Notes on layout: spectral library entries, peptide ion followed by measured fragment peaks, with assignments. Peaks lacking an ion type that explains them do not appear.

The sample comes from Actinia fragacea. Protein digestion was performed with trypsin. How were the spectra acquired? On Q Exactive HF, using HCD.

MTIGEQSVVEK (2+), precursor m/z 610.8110
m/z 101.071 intensidad 814 (imm. Q)
m/z 102.055 intensidad 732 (imm. E)
m/z 104.053 intensidad 2737 (imm. M)
m/z 129.102 intensidad 1496 (y1-H2O)
m/z 130.086 intensidad 890 (y1-NH3)
m/z 147.112 intensidad 1799 (y1)
m/z 187.143 intensidad 2171 (int TI-CO)
m/z 205.099 intensidad 4076 (a2)
m/z 215.084 intensidad 3315 (b2-H2O)
m/z 215.138 intensidad 1379 (int TI)
m/z 233.094 intensidad 3856 (b2)
m/z 258.143 intensidad 809 (y2-H2O)
m/z 276.154 intensidad 1105 (y2)
m/z 328.167 intensidad 1314 (b3-H2O)
m/z 375.221 intensidad 2124 (y3)
m/z 494.766 intensidad 997 (y9²⁺)
m/z 561.321 intensidad 1003 (y5)
m/z 689.380 intensidad 1523 (y6)
m/z 818.419 intensidad 1175 (y7)
m/z 875.441 intensidad 10000 (y8)
m/z 988.525 intensidad 4045 (y9)
m/z 1089.572 intensidad 1795 (y10)
Assignment confidence: 99%

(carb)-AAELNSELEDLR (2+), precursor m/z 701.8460
m/z 102.055 intensidad 1742 (imm. E)
m/z 115.051 intensidad 5025 (b1)
m/z 158.092 intensidad 1531 (a2)
m/z 175.119 intensidad 3483 (y1)
m/z 186.088 intensidad 8674 (b2)
m/z 201.087 intensidad 6231 (int AE)
m/z 201.123 intensidad 1764 (int DL-CO)
m/z 215.139 intensidad 2957 (int EL-CO)
m/z 228.134 intensidad 1712 (int LN)
m/z 229.119 intensidad 3451 (int DL)
m/z 243.134 intensidad 1882 (int EL)
m/z 287.135 intensidad 1553 (a3)
m/z 288.203 intensidad 7170 (y2)
m/z 315.130 intensidad 9047 (b3)
m/z 403.229 intensidad 1548 (y3)
m/z 645.356 intensidad 2957 (y5)
m/z 774.399 intensidad 3168 (y6)
m/z 861.431 intensidad 6207 (y7)
m/z 958.441 intensidad 3918 (y8-NH3)
m/z 975.473 intensidad 10000 (y8)
m/z 1071.526 intensidad 1456 (y9-NH3)
m/z 1088.557 intensidad 5894 (y9)
m/z 1217.594 intensidad 1512 (y10)
Assignment confidence: 85%